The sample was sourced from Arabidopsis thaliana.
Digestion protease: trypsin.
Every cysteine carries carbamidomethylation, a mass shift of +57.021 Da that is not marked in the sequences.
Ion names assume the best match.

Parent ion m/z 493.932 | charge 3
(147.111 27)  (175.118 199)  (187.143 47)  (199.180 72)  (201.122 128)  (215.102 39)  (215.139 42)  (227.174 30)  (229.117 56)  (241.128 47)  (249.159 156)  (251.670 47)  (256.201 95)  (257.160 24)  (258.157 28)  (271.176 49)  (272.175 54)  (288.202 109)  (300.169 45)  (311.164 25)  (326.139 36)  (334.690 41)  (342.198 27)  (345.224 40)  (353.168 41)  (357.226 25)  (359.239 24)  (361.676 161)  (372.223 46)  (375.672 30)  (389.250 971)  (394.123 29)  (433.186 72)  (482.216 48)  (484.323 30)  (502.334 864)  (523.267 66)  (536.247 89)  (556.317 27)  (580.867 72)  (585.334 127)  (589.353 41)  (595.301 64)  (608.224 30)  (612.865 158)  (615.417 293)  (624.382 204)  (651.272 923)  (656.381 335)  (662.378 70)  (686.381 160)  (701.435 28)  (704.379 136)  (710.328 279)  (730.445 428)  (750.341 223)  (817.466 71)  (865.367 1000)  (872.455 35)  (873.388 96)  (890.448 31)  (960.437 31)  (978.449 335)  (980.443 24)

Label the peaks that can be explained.
m/z 175.118: y1
m/z 288.202: y2
m/z 389.250: y3
m/z 502.334: y4
m/z 251.670: y4++
m/z 615.417: y5
m/z 730.445: y6
m/z 258.157: b2
m/z 536.247: b4
m/z 651.272: b5
m/z 326.139: b5++
m/z 750.341: b6
m/z 375.672: b6++
m/z 865.367: b7
m/z 433.186: b7++
m/z 978.449: b8
m/z 271.176: y2-NH3
m/z 372.223: y3-NH3
m/z 484.323: y4-H2O
m/z 241.128: b2-NH3
m/z 960.437: b8-H2O
m/z 187.143: internal-IT-CO
m/z 199.180: internal-LI-CO
m/z 201.122: internal-DL-CO
m/z 215.102: internal-DV
m/z 215.139: internal-IT
m/z 227.174: internal-LI
m/z 229.117: internal-DL
m/z 342.198: internal-DLI
m/z 394.123: internal-YDD

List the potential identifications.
{"TRYDDVDLITIR": "99%"}

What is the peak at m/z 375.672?
That peak, m/z 375.672, is b6++: the first 6 residues (TRYDDV), charge 2+.

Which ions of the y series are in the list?
y1, y2, y3, y4, y5 and y6.

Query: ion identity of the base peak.
The peak at m/z 865.367 is b7: the first 7 residues (TRYDDVD), charge 1+.

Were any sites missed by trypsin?
Count: 1. Location: after R2.